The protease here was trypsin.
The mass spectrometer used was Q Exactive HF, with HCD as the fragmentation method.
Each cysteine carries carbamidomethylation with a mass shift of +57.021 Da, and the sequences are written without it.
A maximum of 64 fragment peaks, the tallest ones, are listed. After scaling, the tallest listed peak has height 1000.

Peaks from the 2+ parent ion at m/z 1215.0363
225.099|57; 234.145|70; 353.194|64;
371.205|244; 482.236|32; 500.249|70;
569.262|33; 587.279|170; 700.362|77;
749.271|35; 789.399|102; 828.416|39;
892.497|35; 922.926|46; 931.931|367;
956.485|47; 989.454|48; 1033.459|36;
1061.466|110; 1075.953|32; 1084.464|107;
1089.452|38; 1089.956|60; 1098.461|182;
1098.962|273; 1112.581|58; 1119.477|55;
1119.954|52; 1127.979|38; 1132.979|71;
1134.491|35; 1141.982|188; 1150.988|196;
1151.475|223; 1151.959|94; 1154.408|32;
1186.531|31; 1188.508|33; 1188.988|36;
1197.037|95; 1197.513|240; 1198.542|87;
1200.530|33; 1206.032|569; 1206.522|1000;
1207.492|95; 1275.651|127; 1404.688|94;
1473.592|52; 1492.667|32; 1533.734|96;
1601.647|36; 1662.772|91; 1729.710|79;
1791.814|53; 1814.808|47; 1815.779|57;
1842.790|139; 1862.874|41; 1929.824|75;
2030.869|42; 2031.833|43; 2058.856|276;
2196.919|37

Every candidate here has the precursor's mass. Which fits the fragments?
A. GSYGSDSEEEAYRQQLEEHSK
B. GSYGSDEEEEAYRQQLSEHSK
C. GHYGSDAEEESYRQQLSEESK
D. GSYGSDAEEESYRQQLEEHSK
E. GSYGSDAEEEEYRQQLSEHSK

E, namely GSYGSDAEEEEYRQQLSEHSK.

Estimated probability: 99%
Peaks accounted for: 234.145 y2, 371.205 y3, 500.249 y4, 587.279 y5, 700.362 y6, 828.416 y7, 956.485 y8, 1112.581 y9, 1275.651 y10, 1404.688 y11, 1533.734 y12, 1662.772 y13, 1791.814 y14, 1862.874 y15, 931.931 y15 2+, 989.454 y16 2+, 1061.466 y18 2+, 1186.531 y20 2+, 1154.408 b11, 1473.592 b13, 1601.647 b14, 1729.710 b15, 1842.790 b16, 1929.824 b17, 2058.856 b18, 1098.461 b19 2+, 1141.982 b20 2+, 353.194 y3-H2O, 482.236 y4-H2O, 569.262 y5-H2O, 922.926 y15-H2O 2+, 1134.491 y19-NH3 2+, 749.271 b8-H2O, 1089.452 b19-H2O 2+, 1089.956 b19-NH3 2+, 1132.979 b20-H2O 2+, 2030.869 a18, 1206.032 p-H2O 2+, 1206.522 p-NH3 2+, 225.099 HS internal, 1098.962 b19 2+ 13C